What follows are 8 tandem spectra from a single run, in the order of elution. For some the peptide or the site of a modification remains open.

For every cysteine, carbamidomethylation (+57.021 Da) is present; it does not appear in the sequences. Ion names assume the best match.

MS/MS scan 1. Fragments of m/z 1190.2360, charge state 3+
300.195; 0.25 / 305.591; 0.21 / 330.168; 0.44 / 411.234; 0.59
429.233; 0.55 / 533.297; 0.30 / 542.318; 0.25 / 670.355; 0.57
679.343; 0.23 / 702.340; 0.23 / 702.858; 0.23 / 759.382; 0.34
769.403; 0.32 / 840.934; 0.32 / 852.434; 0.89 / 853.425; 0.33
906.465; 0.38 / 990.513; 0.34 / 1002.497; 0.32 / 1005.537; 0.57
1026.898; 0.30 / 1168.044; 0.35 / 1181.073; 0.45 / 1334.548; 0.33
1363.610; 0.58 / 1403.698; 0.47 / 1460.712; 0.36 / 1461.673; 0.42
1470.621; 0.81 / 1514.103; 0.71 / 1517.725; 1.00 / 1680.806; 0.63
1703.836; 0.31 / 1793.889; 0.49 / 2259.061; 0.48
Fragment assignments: 533.30 (y5), 670.36 (y6 +H), 906.47 (y8 +HV), 1005.54 (y9 +V), 1403.70 (y12 +PWD), 1460.71 (y13 +G), 1517.73 (y14 +G), 759.38 (y14++), 1680.81 (y15 +Y), 1793.89 (y16 +L), 300.20 (b3 +LVS), 429.23 (b4 +E), 542.32 (b5 +L), 1461.67 (y27-H2O++)
Call: LVSELSGGTGGDEEEEWLYGGPWDVHVHSDLAK
How sure: 90%
Modifications: none; Molecular formula: C158H230N40O55; Calculated mass: 3567.6430 Da; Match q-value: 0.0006; Protein's organism: Homo sapiens; Measured neutral mass: 3567.686 Da; Order not shown by the fragments: L1-S3, S6-W17, P22-D24, H26-V27, S29-K33

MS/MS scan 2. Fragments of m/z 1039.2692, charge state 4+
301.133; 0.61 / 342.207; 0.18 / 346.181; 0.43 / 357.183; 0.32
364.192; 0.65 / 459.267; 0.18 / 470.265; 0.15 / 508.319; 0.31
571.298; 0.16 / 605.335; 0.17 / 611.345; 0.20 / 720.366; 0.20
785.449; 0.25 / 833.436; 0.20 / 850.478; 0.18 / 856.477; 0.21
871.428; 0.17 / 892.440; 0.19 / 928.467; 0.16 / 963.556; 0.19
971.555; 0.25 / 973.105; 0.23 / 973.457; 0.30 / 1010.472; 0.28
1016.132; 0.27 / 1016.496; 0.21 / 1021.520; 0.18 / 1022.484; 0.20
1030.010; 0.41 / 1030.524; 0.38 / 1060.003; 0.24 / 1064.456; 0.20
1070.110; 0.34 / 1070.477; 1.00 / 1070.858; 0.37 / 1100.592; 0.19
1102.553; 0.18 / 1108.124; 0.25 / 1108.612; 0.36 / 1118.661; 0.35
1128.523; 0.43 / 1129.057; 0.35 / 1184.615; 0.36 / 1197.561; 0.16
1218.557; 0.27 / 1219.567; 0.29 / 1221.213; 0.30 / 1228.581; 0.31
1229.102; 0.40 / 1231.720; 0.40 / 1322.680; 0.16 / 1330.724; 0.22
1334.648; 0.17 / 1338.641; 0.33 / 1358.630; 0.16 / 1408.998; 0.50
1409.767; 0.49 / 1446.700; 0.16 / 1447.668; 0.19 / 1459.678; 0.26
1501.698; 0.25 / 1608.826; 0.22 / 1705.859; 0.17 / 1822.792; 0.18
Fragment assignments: 508.32 (y4), 850.48 (y7 +IND), 963.56 (y8 +L), 1100.59 (y9 +H), 1060.00 (y17++), 1128.52 (y18++ +H), 1228.58 (y20++ +SL), 364.19 (b3 +VYT), 605.34 (b5 +LQ), 720.37 (b6 +D), 833.44 (b7 +L), 973.11 (b24+++), 346.18 (b3-H2O), 459.27 (b4-H2O)
Call: VYTLQDLLYQSDCVSLHCNLNEHNHHLINDFTIK
How sure: 90%
Modifications: only the fixed ones; Molecular formula: C182H277N51O57S2; Calculated mass: 4152.9786 Da; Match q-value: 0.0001; Protein's organism: Homo sapiens; Measured neutral mass: 4153.048 Da; Order not shown by the fragments: V1-T3, L4-Q5, L8-V14, S15-L16, C18-N24, I28-D30, F31-K34

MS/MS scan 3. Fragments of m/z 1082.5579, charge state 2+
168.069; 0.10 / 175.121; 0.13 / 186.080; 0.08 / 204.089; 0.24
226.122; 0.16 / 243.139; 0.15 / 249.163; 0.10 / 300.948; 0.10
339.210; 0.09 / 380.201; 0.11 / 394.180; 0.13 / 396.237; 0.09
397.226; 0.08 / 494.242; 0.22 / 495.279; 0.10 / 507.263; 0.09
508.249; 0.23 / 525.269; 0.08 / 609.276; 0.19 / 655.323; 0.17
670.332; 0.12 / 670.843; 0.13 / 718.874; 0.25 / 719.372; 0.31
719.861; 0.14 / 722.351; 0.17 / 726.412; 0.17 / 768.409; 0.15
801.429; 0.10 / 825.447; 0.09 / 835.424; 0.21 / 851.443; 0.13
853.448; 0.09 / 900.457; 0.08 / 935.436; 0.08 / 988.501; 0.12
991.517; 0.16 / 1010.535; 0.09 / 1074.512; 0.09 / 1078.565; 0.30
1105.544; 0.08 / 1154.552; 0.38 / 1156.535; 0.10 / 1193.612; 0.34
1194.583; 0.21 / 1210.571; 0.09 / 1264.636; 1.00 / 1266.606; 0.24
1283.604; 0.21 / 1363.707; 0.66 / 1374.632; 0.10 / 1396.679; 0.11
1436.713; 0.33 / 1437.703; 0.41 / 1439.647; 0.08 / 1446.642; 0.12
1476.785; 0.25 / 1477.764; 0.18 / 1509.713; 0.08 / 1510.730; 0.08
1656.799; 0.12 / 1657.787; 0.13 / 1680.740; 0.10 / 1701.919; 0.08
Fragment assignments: 175.12 (y1 +R), 1154.55 (y9), 1283.60 (y10 +E), 1396.68 (y11 +L), 1656.80 (y13 +FL), 243.14 (b2 +[Acetyl]-SL), 508.25 (b4 +HQ), 655.32 (b5 +F), 768.41 (b6 +L), 1010.54 (b8 +LE)
Call: [Acetyl]-SLHQFLLEPITCHAWNR
How sure: 90%
Modifications: acetylation on the N-terminus; Molecular formula: C98H146N28O26S; Calculated mass: 2163.0684 Da; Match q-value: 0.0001; Protein's organism: Homo sapiens; Measured neutral mass: 2163.101 Da; Order not shown by the fragments: S1-L2, H3-Q4, P9-N16
Likely co-fragmented peptide: LYEGPQLVADSGVIIDTSMR/2 at m/z 1082.56, with 494.24 (y4), 722.35 (y6), 1078.57 (y10), 1476.79 (y14)

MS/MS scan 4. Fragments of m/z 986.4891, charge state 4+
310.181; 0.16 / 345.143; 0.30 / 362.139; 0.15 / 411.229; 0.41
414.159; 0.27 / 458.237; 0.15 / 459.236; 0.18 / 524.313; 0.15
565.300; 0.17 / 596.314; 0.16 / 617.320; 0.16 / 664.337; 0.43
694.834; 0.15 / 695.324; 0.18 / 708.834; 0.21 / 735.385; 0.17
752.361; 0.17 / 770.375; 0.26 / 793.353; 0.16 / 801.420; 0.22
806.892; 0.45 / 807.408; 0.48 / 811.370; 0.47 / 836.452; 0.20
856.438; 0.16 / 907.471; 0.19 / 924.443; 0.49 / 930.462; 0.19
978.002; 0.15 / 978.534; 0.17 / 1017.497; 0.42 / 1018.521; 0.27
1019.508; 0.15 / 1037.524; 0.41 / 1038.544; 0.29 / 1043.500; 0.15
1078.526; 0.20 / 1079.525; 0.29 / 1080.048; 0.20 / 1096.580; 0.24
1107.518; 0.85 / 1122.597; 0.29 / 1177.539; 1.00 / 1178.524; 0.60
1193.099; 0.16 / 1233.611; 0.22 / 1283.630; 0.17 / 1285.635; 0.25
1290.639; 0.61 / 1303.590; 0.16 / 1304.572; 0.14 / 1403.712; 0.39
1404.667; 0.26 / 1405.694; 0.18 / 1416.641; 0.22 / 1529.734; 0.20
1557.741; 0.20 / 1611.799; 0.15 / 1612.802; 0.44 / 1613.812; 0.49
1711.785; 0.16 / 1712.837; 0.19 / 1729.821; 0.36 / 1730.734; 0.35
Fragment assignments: 310.18 (y2 +YK), 411.23 (y3 +T), 524.31 (y4 +I), 801.42 (y6 +NY), 930.46 (y7 +E), 1017.50 (y8 +S), 1177.54 (y9 +C), 1290.64 (y10 +I), 1403.71 (y11 +L), 1107.52 (y21++), 1612.80 (y30++), 1303.59 (b11), 1416.64 (b12 +L), 708.83 (b12++), 1529.73 (b13 +I), 1729.82 (b15 +TV), 362.14 (b3-H2O), 806.89 (b14-H2O++), 1712.84 (b15-NH3), 856.44 (b15-H2O++)
Call: YSEPLEEHGNFLITVPGGSDGPSGVLICSENYITYK
How sure: 90%
Modifications: only the fixed ones; Molecular formula: C176H264N42O59S; Calculated mass: 3941.8670 Da; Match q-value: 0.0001; Protein's organism: Homo sapiens; Measured neutral mass: 3941.927 Da; Order not shown by the fragments: Y1-E6, E7-F11, T14-V15, P16-V25, N31-Y32, Y35-K36

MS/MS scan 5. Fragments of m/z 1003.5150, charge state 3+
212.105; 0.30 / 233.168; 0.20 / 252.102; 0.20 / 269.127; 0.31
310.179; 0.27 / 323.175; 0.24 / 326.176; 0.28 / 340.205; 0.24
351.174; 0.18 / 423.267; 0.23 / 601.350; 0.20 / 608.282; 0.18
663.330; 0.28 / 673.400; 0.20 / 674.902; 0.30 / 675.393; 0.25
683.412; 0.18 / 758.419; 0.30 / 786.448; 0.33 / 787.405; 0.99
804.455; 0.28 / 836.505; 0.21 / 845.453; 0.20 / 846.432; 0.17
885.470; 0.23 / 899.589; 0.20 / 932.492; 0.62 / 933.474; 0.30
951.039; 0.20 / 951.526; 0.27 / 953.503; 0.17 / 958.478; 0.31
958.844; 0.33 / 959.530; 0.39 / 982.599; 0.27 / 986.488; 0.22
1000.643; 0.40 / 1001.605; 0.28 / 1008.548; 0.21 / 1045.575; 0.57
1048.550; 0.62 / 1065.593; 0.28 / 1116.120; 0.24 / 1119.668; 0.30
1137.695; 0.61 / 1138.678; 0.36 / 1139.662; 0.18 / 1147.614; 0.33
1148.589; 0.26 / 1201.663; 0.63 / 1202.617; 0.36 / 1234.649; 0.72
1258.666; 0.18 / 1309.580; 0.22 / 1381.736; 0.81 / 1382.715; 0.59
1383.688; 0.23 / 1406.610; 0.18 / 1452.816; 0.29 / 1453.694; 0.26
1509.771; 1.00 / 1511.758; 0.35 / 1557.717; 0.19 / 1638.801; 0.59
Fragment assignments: 663.33 (y5), 1452.82 (b13)
Call: GQFNFVHVIVTPLDYECNLVSLQCR
How sure: 60%
Measured neutral mass: 3007.523 Da
Likely co-fragmented peptide: NGPVEGAFSVYSDFLLYK/2 at m/z 1003.51, with 683.41 (y5), 885.47 (y7), 1509.77 (y13), 1638.80 (y14)

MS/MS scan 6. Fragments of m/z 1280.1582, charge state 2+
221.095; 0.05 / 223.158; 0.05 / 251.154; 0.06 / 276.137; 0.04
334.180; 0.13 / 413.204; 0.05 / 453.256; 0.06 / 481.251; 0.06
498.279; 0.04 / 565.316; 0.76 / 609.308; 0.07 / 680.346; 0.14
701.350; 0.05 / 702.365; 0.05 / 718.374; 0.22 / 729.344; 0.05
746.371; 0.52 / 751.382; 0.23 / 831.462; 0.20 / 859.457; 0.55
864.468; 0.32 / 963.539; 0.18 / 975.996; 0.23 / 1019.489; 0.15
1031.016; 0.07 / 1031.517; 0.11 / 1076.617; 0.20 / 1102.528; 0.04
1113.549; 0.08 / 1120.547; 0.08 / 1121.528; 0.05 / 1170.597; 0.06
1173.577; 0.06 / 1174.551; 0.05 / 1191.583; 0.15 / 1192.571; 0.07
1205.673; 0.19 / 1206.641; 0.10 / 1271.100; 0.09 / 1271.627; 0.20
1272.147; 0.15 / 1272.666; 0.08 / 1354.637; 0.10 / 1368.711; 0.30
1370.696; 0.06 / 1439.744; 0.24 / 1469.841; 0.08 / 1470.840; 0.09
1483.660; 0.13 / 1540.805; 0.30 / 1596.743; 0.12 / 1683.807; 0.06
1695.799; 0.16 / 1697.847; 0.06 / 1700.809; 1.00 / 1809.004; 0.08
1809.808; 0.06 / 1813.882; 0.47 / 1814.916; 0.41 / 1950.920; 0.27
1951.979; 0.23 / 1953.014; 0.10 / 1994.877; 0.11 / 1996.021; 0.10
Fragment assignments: 565.32 (y5), 680.35 (y6 +D), 751.38 (y7 +A), 864.47 (y8 +L), 963.54 (y9 +V), 1076.62 (y10 +L), 1205.67 (y11 +E), 1368.71 (y12 +Y), 1439.74 (y13 +A), 1540.81 (y14 +T), 1700.81 (y15 +C), 1813.88 (y16 +I), 976.00 (y17++ +H), 1113.55 (y19++ +FQ), 221.10 (b2 +YG), 334.18 (b3 +L), 481.25 (b4 +F), 609.31 (b5 +Q), 746.37 (b6 +H), 859.46 (b7 +I), 1019.49 (b8 +C), 1120.55 (b9 +T), 1191.58 (b10 +A), 1354.64 (b11 +Y), 1483.66 (b12 +E), 1596.74 (b13 +L), 1695.80 (b14 +V), 1683.81 (y15-NH3), 1031.02 (y18-H2O++), 1031.52 (y18-NH3++), 729.34 (b6-NH3), 1102.53 (b9-H2O), 1173.58 (b10-H2O), 1174.55 (b10-NH3), 453.26 (a4), 718.37 (a6), 831.46 (a7), 1271.63 (parent-NH3++), 223.16 (int HI-CO), 251.15 (int HI), 276.14 (int FQ)
Call: YGLFQHICTAYELVLADGSFVR
How sure: 99%
Modifications: only the fixed ones; Molecular formula: C118H175N29O33S; Calculated mass: 2558.2628 Da; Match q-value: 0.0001; Protein's organism: Homo sapiens; Measured neutral mass: 2558.302 Da; Order not shown by the fragments: Y1-G2, G18-R22

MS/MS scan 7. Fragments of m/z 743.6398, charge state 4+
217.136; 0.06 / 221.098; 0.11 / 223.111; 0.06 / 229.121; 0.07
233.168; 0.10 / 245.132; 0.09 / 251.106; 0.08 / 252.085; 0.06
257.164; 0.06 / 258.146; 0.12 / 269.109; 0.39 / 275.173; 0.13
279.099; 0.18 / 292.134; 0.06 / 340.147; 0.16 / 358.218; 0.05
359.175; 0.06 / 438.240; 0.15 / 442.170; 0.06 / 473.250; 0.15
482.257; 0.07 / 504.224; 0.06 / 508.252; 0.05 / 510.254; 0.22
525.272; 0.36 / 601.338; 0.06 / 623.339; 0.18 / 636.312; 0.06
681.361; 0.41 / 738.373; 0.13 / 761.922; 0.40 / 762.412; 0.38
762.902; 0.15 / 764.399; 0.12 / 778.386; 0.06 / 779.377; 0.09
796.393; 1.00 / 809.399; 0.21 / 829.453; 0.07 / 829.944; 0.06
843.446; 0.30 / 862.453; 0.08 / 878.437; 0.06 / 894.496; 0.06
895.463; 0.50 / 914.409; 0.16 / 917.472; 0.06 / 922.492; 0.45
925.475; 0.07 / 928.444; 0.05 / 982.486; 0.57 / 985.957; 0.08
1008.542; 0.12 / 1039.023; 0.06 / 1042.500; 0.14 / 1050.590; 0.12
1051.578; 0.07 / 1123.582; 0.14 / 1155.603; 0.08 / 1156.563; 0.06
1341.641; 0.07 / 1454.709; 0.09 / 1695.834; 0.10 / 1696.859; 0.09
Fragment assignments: 275.17 (y2 +QK), 438.24 (y3 +Y), 525.27 (y4 +S), 681.36 (y6 +GV), 796.39 (y7 +D), 895.46 (y8 +V), 1008.54 (y9 +L), 1123.58 (y10 +D), 269.11 (b2 +MH), 340.15 (b3 +A), 510.25 (b5 +GL), 623.34 (b6 +I), 738.37 (b7 +D), 809.40 (b8 +A), 922.49 (b9 +I), 1050.59 (b10 +K), 761.92 (b14++), 843.45 (b15++ +Y), 982.49 (b17++ +YD), 1039.02 (b18++ +L), 764.40 (b20+++ +VD), 257.16 (y2-H2O), 258.15 (y2-NH3), 508.25 (y4-NH3), 778.39 (y7-H2O), 779.38 (y7-NH3), 878.44 (y8-NH3), 482.26 (a5), 894.50 (a9), 217.14 (int PF-CO), 223.11 (int SY-CO), 229.12 (int ID), 245.13 (int PF), 251.11 (int SY), 279.10 (int DY), 292.13 (int YQ), 358.22 (int PFL), 636.31 (int PFLDY)
Call: MHAGLIDAIKPFLDYYDLVDGVSYQK
How sure: 99%
Modifications: none; Molecular formula: C138H207N31O40S; Calculated mass: 2970.4837 Da; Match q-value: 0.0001; Protein's organism: Homo sapiens; Measured neutral mass: 2970.530 Da; Order not shown by the fragments: M1-H2, G4-L5, P11-D14, G21-V22, Q25-K26

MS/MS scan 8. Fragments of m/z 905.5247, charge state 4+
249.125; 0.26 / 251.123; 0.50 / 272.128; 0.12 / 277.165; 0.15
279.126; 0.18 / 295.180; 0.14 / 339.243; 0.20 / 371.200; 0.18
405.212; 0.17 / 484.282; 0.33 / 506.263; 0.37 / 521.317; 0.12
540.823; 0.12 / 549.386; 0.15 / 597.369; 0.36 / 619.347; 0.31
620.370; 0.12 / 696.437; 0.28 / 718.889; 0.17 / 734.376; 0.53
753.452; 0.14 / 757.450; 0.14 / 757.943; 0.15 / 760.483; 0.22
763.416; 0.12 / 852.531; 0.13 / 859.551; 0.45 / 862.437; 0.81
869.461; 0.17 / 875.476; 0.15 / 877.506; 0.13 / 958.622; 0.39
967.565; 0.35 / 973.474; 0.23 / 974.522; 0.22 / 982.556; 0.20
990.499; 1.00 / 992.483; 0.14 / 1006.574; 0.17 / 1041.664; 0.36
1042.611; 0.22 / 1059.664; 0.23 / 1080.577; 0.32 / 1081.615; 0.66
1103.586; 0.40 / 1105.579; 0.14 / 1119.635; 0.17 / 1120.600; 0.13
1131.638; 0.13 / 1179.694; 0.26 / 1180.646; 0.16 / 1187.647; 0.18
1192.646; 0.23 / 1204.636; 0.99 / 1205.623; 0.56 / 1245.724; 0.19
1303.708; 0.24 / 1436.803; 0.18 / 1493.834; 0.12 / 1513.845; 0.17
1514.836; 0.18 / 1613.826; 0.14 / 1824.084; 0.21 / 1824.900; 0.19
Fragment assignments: 405.21 (y3 +TER), 506.26 (y4 +T), 619.35 (y5 +I), 734.38 (y6 +D), 862.44 (y7 +Q), 990.50 (y8 +Q), 1103.59 (y9 +L), 1204.64 (y10 +T), 1303.71 (y11 +V), 1081.62 (y19++), 875.48 (b8), 973.47 (y8-NH3), 967.57 (y17-H2O++), 251.12 (a2), 272.13 (int GVD), 339.24 (int PIK), 371.20 (int PVSS), 484.28 (int PVSSL), 521.32 (int PLPNV), 549.39 (int PIKPL), 597.37 (int PVSSLI)
Call: FMPVSSLIVGVDLVPIKPLPNVVTLQQDITTER
How sure: 90%
Modifications: none; Molecular formula: C165H276N40O48S; Calculated mass: 3618.0106 Da; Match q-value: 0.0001; Protein's organism: Homo sapiens; Measured neutral mass: 3618.070 Da; Order not shown by the fragments: F1-I8, V9-V14, P15-V22, T31-R33

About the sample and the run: Taxon: Homo sapiens. Recorded for this sample: strain: HK-2; material: cells; treatment: sodium oxalate. enzyme=trypsin. Note that the data were acquired on Q Exactive with HCD fragmentation.